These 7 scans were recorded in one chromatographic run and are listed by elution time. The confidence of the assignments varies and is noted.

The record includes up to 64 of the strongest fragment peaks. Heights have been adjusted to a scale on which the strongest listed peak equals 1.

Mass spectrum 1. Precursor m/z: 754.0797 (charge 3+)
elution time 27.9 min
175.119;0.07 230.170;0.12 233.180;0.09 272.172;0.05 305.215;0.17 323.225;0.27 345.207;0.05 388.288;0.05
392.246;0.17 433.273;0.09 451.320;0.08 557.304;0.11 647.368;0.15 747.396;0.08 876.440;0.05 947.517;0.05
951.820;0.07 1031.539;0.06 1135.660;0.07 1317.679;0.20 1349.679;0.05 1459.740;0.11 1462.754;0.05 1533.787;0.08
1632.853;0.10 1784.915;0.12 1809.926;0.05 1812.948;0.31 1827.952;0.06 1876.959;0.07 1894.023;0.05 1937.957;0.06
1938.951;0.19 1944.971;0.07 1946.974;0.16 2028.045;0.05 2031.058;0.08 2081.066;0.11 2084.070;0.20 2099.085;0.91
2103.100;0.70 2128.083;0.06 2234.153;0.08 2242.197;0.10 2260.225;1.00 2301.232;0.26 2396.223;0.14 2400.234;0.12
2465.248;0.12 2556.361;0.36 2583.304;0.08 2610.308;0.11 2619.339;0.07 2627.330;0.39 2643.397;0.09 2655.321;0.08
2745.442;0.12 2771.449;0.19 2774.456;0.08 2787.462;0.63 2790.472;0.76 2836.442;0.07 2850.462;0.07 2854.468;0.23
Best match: (tmtpro)-QQADENEEEK(tmtpro)K(tmtpro) [very weak, 35%]
Annotation:
- intact tag, 305.215
- b1, 433.273
- y1, 451.320
- b4, 747.396
- b5, 876.440
- b10, 1809.926
- y10, 1827.952
- precursor, 2260.225

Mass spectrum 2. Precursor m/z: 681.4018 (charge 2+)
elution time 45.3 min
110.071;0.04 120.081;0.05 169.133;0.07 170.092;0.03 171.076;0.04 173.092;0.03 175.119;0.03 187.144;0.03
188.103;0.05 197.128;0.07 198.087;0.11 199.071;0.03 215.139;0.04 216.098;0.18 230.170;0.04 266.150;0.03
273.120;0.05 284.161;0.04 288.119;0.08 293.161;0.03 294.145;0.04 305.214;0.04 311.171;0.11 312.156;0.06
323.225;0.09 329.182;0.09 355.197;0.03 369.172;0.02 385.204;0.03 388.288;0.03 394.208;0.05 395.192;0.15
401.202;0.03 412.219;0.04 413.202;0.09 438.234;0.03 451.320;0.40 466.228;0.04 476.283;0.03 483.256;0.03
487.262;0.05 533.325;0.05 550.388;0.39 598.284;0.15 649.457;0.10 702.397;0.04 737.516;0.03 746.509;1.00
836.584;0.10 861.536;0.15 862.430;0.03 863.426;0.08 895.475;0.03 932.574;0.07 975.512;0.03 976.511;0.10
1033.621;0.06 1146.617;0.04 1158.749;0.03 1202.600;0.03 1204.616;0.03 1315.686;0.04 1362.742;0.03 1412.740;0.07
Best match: QSLTADPVVK(tmtpro) [very strong, 99%]
Modifications: a TMTpro tag on K10
Precursor error: +0.3 ppm
Share of listed intensity explained: 67%
Backbone bonds with an ion: 8 of 9
Annotation:
- PV-CO internal, 169.133
- TA internal, 173.092
- LT-CO internal, 187.144
- a2, 188.103
- PV internal, 197.128
- b2-H2O, 198.087
- b2-NH3, 199.071
- LT internal, 215.139
- b2, 216.098
- TAD internal, 288.119
- intact tag, 305.214
- b3-H2O, 311.171
- b3-NH3, 312.156
- b3, 329.182
- LTAD internal, 401.202
- b4-H2O, 412.219
- b4-NH3, 413.202
- y1, 451.320
- b5-H2O, 483.256
- y2, 550.388
- b6-H2O, 598.284
- y3, 649.457
- y4, 746.509
- y5, 861.536
- y6, 932.574
- y7, 1033.621

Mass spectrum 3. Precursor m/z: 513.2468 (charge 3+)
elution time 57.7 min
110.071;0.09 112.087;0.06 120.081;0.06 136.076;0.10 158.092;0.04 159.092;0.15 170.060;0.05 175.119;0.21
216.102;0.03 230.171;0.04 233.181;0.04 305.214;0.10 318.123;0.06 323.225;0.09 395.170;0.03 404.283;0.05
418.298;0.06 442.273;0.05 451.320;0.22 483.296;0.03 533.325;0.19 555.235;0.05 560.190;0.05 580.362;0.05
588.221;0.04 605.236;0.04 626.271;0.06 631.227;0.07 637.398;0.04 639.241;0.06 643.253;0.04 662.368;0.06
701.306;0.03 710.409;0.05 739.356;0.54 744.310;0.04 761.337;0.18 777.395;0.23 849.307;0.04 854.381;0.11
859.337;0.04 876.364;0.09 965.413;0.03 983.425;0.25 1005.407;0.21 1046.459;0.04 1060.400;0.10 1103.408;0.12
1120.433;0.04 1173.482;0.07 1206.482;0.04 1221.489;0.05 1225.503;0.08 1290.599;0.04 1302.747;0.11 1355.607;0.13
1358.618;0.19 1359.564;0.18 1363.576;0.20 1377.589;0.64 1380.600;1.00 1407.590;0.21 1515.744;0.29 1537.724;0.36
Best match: (tmtpro)-LDEDLAGYC(cam)R, carrying a sodium ion in place of a proton (+21.982 Da) at an undetermined site [strong, 90%]
Annotation:
- immonium R-NH3, 112.087
- immonium Y, 136.076
- y1-NH3, 158.092
- y1, 175.119
- intact tag, 305.214
- y2-NH3, 318.123
- b1, 418.298
- b2, 533.325
- y4, 555.235
- y5, 626.271
- b3, 662.368
- y6, 739.356
- y7-NH3, 859.337
- y7, 876.364
- y8, 1005.407
- y9-NH3, 1103.408
- y9, 1120.433
- precursor, 1537.724

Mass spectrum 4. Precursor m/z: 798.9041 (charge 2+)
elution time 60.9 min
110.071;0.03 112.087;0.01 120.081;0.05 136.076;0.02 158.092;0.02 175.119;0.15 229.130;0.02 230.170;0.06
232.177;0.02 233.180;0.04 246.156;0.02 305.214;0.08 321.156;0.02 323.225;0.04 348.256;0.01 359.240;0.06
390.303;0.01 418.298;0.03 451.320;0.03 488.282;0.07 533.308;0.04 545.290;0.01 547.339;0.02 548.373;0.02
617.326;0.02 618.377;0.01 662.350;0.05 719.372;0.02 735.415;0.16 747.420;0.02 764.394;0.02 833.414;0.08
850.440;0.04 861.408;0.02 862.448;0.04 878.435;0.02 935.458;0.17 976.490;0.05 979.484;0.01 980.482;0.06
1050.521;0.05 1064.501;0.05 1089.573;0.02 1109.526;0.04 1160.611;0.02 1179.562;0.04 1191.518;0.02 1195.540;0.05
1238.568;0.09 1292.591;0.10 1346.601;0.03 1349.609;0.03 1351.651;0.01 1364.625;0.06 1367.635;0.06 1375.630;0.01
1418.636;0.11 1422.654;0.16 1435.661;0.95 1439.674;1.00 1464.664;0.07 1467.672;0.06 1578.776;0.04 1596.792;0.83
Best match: (tmtpro)-PMEGNFEEIAR [very strong, 99%]
Modifications: a TMTpro tag on the N-terminus
Precursor error: -0.1 ppm
Share of listed intensity explained: 37%
Backbone bonds with an ion: 10 of 10
Annotation:
- immonium R-NH3, 112.087
- immonium F, 120.081
- y1-NH3, 158.092
- y1, 175.119
- y2-NH3, 229.130
- y2, 246.156
- intact tag, 305.214
- y3, 359.240
- y4, 488.282
- b2, 533.308
- y5, 617.326
- b3, 662.350
- b4, 719.372
- y6, 764.394
- b5, 833.414
- y7-NH3, 861.408
- y7, 878.435
- y8, 935.458
- b6, 980.482
- y9, 1064.501
- b7, 1109.526
- y10, 1195.540
- b8, 1238.568
- b9, 1351.651
- precursor, 1596.792

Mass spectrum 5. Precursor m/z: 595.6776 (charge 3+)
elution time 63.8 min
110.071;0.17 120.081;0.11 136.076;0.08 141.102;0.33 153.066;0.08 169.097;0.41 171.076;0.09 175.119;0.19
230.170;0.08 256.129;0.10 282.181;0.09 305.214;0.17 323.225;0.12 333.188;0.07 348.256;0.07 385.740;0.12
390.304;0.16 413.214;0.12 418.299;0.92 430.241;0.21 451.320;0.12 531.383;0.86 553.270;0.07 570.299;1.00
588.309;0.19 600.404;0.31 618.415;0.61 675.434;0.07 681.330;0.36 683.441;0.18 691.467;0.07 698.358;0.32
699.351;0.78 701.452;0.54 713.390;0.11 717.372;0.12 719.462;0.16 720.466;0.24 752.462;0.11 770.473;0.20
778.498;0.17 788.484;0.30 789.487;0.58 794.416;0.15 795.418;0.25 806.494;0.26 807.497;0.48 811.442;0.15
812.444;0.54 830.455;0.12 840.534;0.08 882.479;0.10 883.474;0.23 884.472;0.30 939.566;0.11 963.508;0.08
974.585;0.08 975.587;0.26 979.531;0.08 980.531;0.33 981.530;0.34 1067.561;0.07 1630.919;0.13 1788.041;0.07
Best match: (tmtpro)-LLSTSPALQGT(-h2o)PASR [strong, 85%]
Modifications: a TMTpro tag on the N-terminus and dehydration on T11
Precursor error: -0.4 ppm
Share of listed intensity explained: 54%
Backbone bonds with an ion: 12 of 14
Annotation:
- PA-CO internal, 141.102
- PA internal, 169.097
- y1, 175.119
- SPA internal, 256.129
- PAL internal, 282.181
- intact tag, 305.214
- y3, 333.188
- a1, 390.304
- y4-NH3, 413.214
- b1, 418.299
- y4, 430.241
- b2, 531.383
- y6-NH3, 553.270
- y6, 570.299
- b3-H2O, 600.404
- b3, 618.415
- y7-NH3, 681.330
- a4, 691.467
- y7, 698.358
- b4-H2O, 701.452
- b4, 719.462
- a5, 778.498
- b5-H2O, 788.484
- y8-NH3, 794.416
- b5, 806.494
- y8, 811.442
- y9, 882.479
- b7, 974.585
- y10, 979.531

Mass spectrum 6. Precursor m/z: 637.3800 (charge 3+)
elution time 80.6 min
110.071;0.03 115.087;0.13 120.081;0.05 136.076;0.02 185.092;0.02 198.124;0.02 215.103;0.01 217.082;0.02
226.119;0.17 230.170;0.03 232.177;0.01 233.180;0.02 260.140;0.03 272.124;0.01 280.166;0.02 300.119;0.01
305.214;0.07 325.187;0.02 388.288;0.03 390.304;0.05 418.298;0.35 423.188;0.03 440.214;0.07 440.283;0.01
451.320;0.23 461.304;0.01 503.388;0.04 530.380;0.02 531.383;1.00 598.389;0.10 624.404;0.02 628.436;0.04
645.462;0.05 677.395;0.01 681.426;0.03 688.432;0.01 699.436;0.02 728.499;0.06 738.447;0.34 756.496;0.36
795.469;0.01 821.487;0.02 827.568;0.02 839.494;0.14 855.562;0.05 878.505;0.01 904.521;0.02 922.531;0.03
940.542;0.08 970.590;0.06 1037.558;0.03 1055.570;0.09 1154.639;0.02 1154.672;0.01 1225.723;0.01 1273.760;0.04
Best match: (tmtpro)-LLPQVDTTGT(-h2o)FK(tmtpro) [moderate, 70%]; alternatively (tmtpro)-LLPQVDTT(-h2o)GTFK(tmtpro) [very weak, 15%]
Annotation (top candidate):
- immonium F, 120.081
- PQ-CO internal, 198.124
- VD internal, 215.103
- DT internal, 217.082
- PQ internal, 226.119
- intact tag, 305.214
- PQV internal, 325.187
- a1, 390.304
- b1, 418.298
- PQVD internal, 440.214
- y1, 451.320
- a2, 503.388
- b2, 531.383
- y2, 598.389
- b3, 628.436
- y3, 681.426
- a4, 728.499
- y4, 738.447
- b4, 756.496
- y5-H2O, 821.487
- a5, 827.568
- y5, 839.494
- b5, 855.562
- y6-H2O, 922.531
- y6, 940.542
- b6, 970.590
- y7-H2O, 1037.558
- y7, 1055.570
- y8, 1154.639
- b8-H2O, 1154.672

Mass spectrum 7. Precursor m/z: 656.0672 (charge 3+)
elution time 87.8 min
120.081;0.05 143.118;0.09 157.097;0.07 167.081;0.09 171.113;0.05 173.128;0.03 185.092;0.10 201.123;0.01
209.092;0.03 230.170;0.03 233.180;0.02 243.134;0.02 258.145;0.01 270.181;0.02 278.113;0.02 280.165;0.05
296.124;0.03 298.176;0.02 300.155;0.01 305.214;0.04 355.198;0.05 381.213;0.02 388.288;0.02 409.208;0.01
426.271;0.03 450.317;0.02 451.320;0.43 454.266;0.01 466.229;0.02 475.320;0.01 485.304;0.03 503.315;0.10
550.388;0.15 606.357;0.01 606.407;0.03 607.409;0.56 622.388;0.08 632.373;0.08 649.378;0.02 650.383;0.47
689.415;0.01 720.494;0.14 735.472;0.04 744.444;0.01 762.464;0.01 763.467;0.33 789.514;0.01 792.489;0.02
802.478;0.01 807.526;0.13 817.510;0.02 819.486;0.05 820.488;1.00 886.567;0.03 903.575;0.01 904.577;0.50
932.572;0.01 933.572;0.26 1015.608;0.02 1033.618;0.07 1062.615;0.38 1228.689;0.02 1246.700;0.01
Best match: (tmtpro)-PTFIGIEPSLGVK(tmtpro) [very strong, 99%]
Modifications: a TMTpro tag on the N-terminus and a TMTpro tag on K13
Precursor error: +0.1 ppm
Share of listed intensity explained: 93%
Backbone bonds with an ion: 11 of 12
Annotation:
- immonium F, 120.081
- IG-CO internal, 143.118
- GV internal, 157.097
- PS-H2O internal, 167.081
- IG internal, 171.113
- SL-CO internal, 173.128
- PS internal, 185.092
- SL internal, 201.123
- IE internal, 243.134
- SLG internal, 258.145
- LGV internal, 270.181
- PSL-H2O internal, 280.165
- PSL internal, 298.176
- GIE internal, 300.155
- intact tag, 305.214
- PSLG internal, 355.198
- y1, 451.320
- PSLGV internal, 454.266
- a2, 475.320
- b2-H2O, 485.304
- b2, 503.315
- y2, 550.388
- y3, 607.409
- a3, 622.388
- b3-H2O, 632.373
- b3, 650.383
- y4, 720.494
- a4, 735.472
- b4, 763.467
- y5-H2O, 789.514
- a5, 792.489
- b5-H2O, 802.478
- y5, 807.526
- b5, 820.488
- y6-H2O, 886.567
- y6, 904.577
- b6, 933.572
- y7-H2O, 1015.608
- y7, 1033.618
- b7, 1062.615
- b9-H2O, 1228.689
- b9, 1246.700

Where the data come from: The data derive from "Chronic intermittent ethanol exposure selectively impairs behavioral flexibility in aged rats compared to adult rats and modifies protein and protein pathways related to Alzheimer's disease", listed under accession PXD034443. Derived from Rattus norvegicus. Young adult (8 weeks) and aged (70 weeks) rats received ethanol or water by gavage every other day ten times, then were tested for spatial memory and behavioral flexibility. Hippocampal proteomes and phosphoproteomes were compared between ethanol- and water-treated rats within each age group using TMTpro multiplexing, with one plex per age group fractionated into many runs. Digest: trypsin. Acquired on Q Exactive HF.